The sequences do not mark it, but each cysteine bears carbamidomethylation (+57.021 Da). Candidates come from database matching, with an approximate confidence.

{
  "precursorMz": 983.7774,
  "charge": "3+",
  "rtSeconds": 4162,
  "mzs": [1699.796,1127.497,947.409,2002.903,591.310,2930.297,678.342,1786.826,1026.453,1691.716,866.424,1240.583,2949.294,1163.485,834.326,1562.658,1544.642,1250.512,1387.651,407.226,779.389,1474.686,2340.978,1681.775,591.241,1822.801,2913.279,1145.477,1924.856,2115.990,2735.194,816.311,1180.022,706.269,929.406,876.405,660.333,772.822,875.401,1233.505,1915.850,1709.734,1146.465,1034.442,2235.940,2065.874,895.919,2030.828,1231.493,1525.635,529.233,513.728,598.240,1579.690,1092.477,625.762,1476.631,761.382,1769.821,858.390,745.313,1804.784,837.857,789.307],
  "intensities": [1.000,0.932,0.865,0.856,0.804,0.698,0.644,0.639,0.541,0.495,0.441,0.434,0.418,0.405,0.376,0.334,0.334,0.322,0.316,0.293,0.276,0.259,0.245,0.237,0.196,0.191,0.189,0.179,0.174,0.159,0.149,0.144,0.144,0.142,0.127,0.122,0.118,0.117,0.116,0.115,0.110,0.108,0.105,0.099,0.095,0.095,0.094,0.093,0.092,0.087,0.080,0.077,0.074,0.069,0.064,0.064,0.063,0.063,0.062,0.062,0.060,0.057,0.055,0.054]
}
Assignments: y3 at 407.226; y5 at 591.310; y6 at 678.342; y7 at 779.389; y8 at 866.424; y9 at 1026.453; y9^2 at 513.728; y10 at 1127.497; y11 at 1240.583; y12 at 1387.651; y13 at 1474.686; y15 at 1699.796; y16 at 1786.826; y17 at 1915.850; y18 at 2002.903; y19 at 2115.990; y21^2 at 1180.022; y24 at 2735.194; b5 at 591.241; b6 at 706.269; b7 at 834.326; b8 at 947.409; b9 at 1034.442; b10 at 1163.485; b11 at 1250.512; b14 at 1562.658; b15 at 1709.734; b16 at 1822.801; y6-H2O at 660.333; y7-H2O at 761.382; y15-H2O at 1681.775; y16-NH3 at 1769.821; b7-H2O at 816.311; b8-H2O at 929.406; b10-H2O at 1145.477; b10-NH3 at 1146.465; b11-NH3 at 1233.505; b14-H2O at 1544.642; b15-H2O at 1691.716; b16-H2O at 1804.784; b18-H2O at 2065.874; b21-H2O at 2340.978; precursor at 2949.294
Peptide call: ITCSEDQISESPQSFLTCSTSPSPYK 99%
Calculated monoisotopic mass: 2948.3056 Da
Explained intensity: 85%
Cleavages seen: 18 of 25
Precursor neutral mass: 2948.310 Da
Order taken from the database: I1-T2, C3-E5, P12-Q13, P22-S23, P24-K26

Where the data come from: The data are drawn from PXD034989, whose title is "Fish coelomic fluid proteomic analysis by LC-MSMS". Proteins were digested with trypsin. Spectrometer: timsTOF Pro.